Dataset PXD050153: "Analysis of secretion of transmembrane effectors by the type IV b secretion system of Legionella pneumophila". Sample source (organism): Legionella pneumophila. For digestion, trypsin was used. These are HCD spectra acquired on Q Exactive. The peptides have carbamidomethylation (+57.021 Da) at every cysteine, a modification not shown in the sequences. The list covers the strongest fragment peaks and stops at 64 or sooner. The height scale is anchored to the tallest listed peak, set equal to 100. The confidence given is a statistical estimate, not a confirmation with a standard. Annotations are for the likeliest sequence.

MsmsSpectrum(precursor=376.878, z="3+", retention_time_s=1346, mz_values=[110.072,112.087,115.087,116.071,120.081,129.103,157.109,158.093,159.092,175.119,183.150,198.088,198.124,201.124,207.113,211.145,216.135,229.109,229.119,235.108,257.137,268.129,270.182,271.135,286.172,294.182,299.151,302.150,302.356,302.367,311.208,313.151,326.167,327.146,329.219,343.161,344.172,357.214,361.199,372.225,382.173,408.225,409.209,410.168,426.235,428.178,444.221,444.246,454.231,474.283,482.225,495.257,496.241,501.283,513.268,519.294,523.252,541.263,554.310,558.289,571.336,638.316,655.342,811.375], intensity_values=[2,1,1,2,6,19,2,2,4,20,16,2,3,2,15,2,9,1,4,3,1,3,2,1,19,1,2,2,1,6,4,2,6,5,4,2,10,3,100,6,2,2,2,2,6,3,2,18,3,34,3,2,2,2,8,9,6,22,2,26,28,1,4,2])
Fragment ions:
175.12	y1
361.20	y2
474.28	y3
571.34	y4
286.17	y4(2+)
216.14	b2
329.22	b3
444.25	b4
558.29	b5
655.34	b6
157.11	y1-18
158.09	y1-17
344.17	y2-17
554.31	y4-17
198.12	b2-18
311.21	b3-18
426.24	b4-18
541.26	b5-17
271.14	b5-17(2+)
638.32	b6-17
183.15	int. PI-28
201.12	int. LD-28
211.15	int. PI
229.12	int. LD
343.16	int. LDN
357.21	int. KLD
112.09	immonium R-17
159.09	immonium W
Best match: SKLDNPIWR
Confidence: confident, 98%
Theoretical neutral mass: 1127.6087 Da | From protein: Cytochrome d ubiquinol oxidase subunit II (cydB, A0AAN5PHH7) | Stretches of unproven order: S1-K2